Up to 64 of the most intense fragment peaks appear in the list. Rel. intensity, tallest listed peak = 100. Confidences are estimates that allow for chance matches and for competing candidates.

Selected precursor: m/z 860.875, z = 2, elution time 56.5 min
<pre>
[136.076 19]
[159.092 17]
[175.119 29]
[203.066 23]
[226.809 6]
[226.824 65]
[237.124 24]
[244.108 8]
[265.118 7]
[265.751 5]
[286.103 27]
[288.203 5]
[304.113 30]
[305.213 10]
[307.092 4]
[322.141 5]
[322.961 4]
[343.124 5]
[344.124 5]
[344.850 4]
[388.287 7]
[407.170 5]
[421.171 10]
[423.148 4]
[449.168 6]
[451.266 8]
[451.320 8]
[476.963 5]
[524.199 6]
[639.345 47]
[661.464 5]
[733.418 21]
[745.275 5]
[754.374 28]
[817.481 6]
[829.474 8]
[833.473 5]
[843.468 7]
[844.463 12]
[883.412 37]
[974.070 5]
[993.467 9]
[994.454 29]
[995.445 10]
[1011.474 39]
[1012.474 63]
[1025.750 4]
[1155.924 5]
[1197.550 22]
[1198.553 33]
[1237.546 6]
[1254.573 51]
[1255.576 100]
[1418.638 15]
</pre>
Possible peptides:
1. SDTYGWQEDSTYIR: confident
Mods: none
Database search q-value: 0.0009
Neutral mass: 1719.735 Da
Residues whose order the peaks leave open: S1-D2, S10-T11
Peaks accounted for: 136.076 imm(Y), 159.092 imm(W), 175.119 y1, 203.066 b2, 237.124 TY-28 internal, 244.108 GW internal, 265.118 TY internal, 286.103 b3-18, 288.203 y2, 304.113 b3, 322.141 TYG internal, 407.170 YGW internal, 449.168 b4-18, 451.266 y3, 524.199 b5, 639.345 y5, 754.374 y6, 883.412 y7, 993.467 y8-18, 994.454 y8-17, 1011.474 y8, 1197.550 y9, 1237.546 y10-17, 1254.573 y10

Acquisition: The proteins had been digested by trypsin. The instrument in this experiment was Orbitrap Fusion Lumos.